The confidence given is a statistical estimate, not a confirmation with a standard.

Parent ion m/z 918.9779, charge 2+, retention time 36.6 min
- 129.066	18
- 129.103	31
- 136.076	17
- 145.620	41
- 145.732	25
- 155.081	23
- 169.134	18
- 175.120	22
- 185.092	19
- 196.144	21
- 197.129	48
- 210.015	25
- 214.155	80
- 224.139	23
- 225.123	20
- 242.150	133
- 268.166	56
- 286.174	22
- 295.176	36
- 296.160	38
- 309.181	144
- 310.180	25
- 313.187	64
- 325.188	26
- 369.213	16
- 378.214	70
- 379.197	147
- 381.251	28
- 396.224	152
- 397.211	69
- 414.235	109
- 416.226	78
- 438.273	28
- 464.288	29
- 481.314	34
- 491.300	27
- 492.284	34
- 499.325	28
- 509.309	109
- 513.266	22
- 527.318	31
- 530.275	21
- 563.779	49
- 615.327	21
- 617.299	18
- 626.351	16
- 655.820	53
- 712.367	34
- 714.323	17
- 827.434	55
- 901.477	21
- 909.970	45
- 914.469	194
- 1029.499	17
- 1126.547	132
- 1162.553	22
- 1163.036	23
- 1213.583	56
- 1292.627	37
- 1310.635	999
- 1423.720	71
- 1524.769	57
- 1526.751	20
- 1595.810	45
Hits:
#1 QIATLPSPDSPLSNPGSR, 0.99
PTMs: none; Elemental formula: C78H129N23O28; Monoisotopic mass: 1835.9377 Da; Bond coverage: 13 of 17; Protein match: non-specific serine/threonine protein kinase (TGGT1_262730, S7UXU9); Location: 41-58; Observed mass: 1835.941 Da
Identified fragments: 1310.635: y13 | 914.469: y9 | 396.224: b4-H2O | 242.150: b2 | 1126.547: y11 | 509.309: b5-H2O | 414.235: b4 | 214.155: a2 | 416.226: y4 | 1423.720: y14 | 397.211: b4-NH3 | 313.187: b3 | 1524.769: y15 | 268.166: internal IAT-H2O | 1213.583: y12 | 827.434: y8 | 655.820: y13^2 | 563.779: y11^2 | 1595.810: y16 | 909.970: p-H2O^2 | 296.160: b3-NH3 | 1292.627: y13-H2O | 295.176: b3-H2O | 712.367: y14^2 | 527.318: b5 | 499.325: a5 | 224.139: b2-H2O | 155.081: internal PG | 175.120: y1 | 286.174: internal IAT | 530.275: y5 | 225.123: b2-NH3 | 185.092: internal PS | 617.299: y6 | 1029.499: y10

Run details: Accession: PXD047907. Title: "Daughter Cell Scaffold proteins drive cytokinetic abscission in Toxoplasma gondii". Sample source (organism): Toxoplasma gondii GT1. Recorded for this sample: material: tachyzoites. The peptides result from digestion with trypsin. Which instrument? Q Exactive.